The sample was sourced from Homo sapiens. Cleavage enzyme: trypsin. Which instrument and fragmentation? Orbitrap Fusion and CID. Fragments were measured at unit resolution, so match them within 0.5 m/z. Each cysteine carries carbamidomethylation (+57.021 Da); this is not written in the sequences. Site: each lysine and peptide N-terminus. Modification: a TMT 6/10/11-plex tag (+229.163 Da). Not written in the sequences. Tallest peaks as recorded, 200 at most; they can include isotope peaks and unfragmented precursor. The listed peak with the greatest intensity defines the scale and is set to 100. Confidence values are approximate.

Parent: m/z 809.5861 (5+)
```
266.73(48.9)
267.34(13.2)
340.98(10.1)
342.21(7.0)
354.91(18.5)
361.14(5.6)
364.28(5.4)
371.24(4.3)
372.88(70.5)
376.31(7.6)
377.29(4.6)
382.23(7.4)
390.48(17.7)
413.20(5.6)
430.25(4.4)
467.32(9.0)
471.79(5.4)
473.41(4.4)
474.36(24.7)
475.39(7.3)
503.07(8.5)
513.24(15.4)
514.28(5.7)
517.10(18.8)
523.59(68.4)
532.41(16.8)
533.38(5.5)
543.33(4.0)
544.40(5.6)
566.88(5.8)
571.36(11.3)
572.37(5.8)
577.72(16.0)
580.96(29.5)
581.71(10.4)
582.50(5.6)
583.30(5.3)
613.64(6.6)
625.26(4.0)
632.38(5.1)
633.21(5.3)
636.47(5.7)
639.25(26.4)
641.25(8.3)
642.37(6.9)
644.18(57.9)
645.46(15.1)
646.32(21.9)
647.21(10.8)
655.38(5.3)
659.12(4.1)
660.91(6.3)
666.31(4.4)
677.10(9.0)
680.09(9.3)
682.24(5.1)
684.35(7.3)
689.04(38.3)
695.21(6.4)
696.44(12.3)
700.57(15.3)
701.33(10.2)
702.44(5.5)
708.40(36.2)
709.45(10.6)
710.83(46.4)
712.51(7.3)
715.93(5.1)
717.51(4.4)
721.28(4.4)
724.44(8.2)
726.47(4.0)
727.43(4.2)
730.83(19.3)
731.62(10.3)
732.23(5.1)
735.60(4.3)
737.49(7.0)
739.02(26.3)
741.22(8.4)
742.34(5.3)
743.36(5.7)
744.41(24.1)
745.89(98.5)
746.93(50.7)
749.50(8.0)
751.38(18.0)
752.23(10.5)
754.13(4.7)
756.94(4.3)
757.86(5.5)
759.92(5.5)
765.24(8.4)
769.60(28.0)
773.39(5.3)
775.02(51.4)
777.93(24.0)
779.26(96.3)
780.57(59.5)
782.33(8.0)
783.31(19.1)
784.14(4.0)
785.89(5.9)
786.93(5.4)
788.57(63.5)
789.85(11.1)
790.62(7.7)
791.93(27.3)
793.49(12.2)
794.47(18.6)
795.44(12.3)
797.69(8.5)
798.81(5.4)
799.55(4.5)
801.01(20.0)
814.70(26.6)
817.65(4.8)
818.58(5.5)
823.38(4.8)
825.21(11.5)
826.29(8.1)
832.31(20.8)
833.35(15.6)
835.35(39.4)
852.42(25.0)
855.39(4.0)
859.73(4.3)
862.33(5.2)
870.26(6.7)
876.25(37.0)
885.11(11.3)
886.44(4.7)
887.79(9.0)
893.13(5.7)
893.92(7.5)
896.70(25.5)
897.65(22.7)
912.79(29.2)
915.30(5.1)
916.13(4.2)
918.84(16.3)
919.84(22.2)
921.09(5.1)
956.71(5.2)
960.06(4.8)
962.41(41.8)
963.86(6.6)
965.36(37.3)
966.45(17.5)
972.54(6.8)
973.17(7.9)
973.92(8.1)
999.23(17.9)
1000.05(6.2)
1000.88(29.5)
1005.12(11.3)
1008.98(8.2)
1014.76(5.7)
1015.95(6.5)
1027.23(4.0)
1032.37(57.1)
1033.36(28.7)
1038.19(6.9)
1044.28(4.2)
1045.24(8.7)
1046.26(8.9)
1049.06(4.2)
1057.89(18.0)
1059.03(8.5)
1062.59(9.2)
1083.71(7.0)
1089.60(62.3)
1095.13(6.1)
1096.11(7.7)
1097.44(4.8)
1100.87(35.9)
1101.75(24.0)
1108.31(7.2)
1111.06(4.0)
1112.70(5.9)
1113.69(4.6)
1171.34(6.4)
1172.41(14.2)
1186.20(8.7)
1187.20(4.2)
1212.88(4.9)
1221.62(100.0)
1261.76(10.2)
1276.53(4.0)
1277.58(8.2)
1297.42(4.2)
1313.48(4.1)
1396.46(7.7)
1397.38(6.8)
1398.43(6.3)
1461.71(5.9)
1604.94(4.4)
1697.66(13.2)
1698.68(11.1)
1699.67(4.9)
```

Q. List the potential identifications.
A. MLPHAPGVQMQAIPEDAVHEDSGDEDGEDPDKR
Certainty: high

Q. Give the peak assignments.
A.
ion	m/z
y2	532.41
y2++	266.73
y4	744.41
y4++	372.88
y7	1045.24
y12++	775.02
y13++	832.31
y14++	896.70
y15++	965.36
y16+++	677.10
y18+++	739.02
y19++	1172.41
y21++	1277.58
b1	361.14
b3	571.36
b4	708.40
b5	779.26
b6	876.25
b7++	467.32
b8	1032.37
b10++	646.32
b11++	710.83
b12++	745.89
b18++	1057.89
b20+++	794.47
b28+++	1062.59
b29+++	1100.87
b9++ or y8++	580.96
b19+++ or a5	751.38
y24+++ or b25+++	962.41
y2 isotope	533.38
b4 isotope	709.45
b8 isotope	1033.36